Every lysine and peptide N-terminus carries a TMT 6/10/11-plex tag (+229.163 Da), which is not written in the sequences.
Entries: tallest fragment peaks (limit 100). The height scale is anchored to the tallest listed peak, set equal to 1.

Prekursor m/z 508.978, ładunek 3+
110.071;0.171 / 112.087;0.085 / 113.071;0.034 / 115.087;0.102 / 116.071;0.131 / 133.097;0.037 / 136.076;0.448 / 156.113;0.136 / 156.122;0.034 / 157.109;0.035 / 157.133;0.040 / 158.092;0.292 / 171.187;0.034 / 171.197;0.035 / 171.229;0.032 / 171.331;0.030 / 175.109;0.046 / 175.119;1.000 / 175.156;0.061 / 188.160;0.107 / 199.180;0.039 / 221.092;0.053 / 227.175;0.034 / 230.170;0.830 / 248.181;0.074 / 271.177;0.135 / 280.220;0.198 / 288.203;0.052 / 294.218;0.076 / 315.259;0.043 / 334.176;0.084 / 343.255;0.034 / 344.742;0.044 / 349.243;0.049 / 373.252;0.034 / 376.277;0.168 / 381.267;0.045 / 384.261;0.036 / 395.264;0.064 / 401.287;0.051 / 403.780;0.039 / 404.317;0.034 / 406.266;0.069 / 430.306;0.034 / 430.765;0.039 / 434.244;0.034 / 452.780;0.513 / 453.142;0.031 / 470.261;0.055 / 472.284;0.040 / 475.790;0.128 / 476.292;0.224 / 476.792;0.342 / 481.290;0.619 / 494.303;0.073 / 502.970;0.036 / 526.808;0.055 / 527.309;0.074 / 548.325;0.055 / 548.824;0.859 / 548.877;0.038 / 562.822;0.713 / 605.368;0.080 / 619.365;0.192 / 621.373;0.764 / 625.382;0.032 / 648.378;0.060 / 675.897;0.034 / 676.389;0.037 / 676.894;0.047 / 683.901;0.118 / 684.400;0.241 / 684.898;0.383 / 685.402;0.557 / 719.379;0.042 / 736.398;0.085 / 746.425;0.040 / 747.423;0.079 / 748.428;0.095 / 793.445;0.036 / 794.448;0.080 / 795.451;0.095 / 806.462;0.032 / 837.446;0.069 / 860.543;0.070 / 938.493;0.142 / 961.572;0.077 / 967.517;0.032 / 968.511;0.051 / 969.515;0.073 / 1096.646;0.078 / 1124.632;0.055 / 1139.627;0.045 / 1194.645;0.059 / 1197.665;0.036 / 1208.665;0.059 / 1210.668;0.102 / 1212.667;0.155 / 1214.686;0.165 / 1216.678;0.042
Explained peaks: {"y1 +R": 175.12, "y2 +L": 288.20, "y3 +L": 401.29, "y5 +GY": 621.37, "y6 +D": 736.40, "y7 +T": 837.45, "y8 +T": 938.49, "b1²⁺ +K": 294.22, "b2²⁺ +T": 344.74, "b3²⁺ +T": 395.26, "b4²⁺ +D": 452.78, "b5 +G": 961.57, "b5²⁺": 481.29, "b6 +Y": 1124.63, "b6²⁺": 562.82, "b7²⁺ +L": 619.37, "y1-H2O": 157.11, "y1-NH3": 158.09, "y2-NH3": 271.18, "y3-NH3": 384.26, "y6-NH3": 719.38, "b5-H2O²⁺": 472.28, "a6": 1096.65, "parent-H2O³⁺": 502.97, "int LL-CO": 199.18, "int GY": 221.09, "int LL": 227.18, "int GYL": 334.18, "R-NH3 immonium": 112.09, "Y immonium": 136.08, "tag ion": 230.17}
Proposed peptide: KTTDGYLLR, probability 0.99
Modified residues: only the fixed ones
Elemental formula: C63[13C]8H119N15[15N]2O19
Intensity explained: 50%
Cleavages seen: 8 of 8
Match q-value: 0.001
Protein match: Small ribosomal subunit protein eS1 (RPS3A, P61247)
Organism: Homo sapiens
Observed mass: 1523.912 Da

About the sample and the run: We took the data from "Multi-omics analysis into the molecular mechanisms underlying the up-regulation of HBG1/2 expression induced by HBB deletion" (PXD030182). Source species: Homo sapiens. Conditions of this sample: strain: HUDEP2; material: cells; mixed conditions: wild type and HBB knockout. The protein sample was treated with trypsin for digestion. Recorded with HCD fragmentation (instrument: LTQ Orbitrap).